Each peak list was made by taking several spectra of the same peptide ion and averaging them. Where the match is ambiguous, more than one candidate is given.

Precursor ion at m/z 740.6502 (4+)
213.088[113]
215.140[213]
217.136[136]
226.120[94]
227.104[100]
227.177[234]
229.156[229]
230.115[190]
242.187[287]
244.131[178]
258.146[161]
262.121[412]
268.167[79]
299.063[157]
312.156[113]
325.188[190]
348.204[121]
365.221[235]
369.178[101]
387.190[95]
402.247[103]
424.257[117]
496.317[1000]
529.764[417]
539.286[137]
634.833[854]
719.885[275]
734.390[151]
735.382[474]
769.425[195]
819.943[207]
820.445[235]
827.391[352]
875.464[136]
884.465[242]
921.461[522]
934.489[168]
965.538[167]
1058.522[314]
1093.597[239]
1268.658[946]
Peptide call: LKPLNVN[Deamidated]GQQVETVGIPIHWGFEGVAR [likely]; or LKPLN[Deamidated]VNGQQVETVGIPIHWGFEGVAR [unlikely]
Localization is not certain.
From protein: Formate dehydrogenase, nitrate-inducible, major subunit (fdnG, P24183); Location: 957-983
Ion assignments (best match):
213.088[113] = unassigned
215.140[213] = unassigned
217.136[136] = unassigned
226.120[94] = unassigned
227.104[100] = unassigned
227.177[234] = unassigned
229.156[229] = unassigned
230.115[190] = unassigned
242.187[287] = b2
244.131[178] = unassigned
258.146[161] = internal-TVG
262.121[412] = unassigned
268.167[79] = internal-GIP
299.063[157] = unassigned
312.156[113] = unassigned
325.188[190] = internal-PLN
348.204[121] = internal-PIH
365.221[235] = unassigned
369.178[101] = unassigned
387.190[95] = internal-ETVG
402.247[103] = y4
424.257[117] = internal-PLNV
496.317[1000] = unassigned
529.764[417] = y9^2+
539.286[137] = internal-PLNVN[Deamidated]
634.833[854] = y11^2+
719.885[275] = y13^2+
734.390[151] = unassigned
735.382[474] = y7
769.425[195] = y14^2+
819.943[207] = y15^2+
820.445[235] = y15^2+ M+1
827.391[352] = unassigned
875.464[136] = y16-H2O^2+
884.465[242] = y16^2+
921.461[522] = y8
934.489[168] = unassigned
965.538[167] = b9
1058.522[314] = y9
1093.597[239] = b10
1268.658[946] = y11

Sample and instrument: Derived from Escherichia coli. These are HCD spectra.